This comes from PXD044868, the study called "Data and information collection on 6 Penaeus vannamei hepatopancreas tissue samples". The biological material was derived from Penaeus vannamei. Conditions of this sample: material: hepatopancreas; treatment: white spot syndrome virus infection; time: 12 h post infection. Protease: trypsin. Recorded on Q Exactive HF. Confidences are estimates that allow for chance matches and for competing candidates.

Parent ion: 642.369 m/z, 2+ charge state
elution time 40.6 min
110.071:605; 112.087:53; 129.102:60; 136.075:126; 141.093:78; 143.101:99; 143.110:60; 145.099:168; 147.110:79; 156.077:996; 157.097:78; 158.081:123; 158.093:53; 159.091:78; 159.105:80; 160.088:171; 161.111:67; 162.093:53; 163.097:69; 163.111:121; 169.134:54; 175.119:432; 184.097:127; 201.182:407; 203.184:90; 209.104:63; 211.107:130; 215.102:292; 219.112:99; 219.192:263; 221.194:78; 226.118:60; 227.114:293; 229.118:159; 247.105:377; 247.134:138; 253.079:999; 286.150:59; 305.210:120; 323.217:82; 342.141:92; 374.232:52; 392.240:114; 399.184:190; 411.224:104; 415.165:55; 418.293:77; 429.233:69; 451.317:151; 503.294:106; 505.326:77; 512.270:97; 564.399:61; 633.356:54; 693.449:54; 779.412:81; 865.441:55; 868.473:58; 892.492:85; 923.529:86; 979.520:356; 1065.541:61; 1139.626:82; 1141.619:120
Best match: [iTRAQ8plex]-SLFESIQR
Confidence in the match: favoured
Neutral mass: 1282.723 Da
Ions assigned: y1+ at 175.119, y4+ at 503.294, y6+ at 779.412, y7+ at 892.492, b1+ at 392.240, b2+ at 505.326, b5+ at 868.473, y1-NH3+ at 158.093, y2-NH3+ at 286.150, precursor-H2O++ at 633.356, imm(R-NH3) at 112.087